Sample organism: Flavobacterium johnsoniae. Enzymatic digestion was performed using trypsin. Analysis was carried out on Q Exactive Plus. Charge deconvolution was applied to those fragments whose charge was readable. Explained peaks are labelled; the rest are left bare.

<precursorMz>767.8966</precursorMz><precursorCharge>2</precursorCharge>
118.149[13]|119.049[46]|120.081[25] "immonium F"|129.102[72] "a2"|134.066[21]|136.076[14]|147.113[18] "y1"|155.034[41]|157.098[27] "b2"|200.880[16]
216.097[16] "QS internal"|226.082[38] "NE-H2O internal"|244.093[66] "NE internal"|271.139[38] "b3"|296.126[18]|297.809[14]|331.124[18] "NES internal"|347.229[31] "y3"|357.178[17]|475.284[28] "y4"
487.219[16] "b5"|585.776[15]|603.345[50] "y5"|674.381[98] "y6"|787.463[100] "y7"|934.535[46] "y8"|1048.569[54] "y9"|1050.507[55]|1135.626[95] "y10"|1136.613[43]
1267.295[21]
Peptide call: GVNESNFLAQQSLK - confident, 99%
Modified residues: none
Monoisotopic mass: 1533.7787 Da
Precursor error: -0.0 ppm
Matched intensity: 71%
Bond coverage: 11 of 13
Taxon: Flavobacterium johnsoniae
Neutral mass: 1533.779 Da
Order not shown by the fragments: G1-V2, S12-L13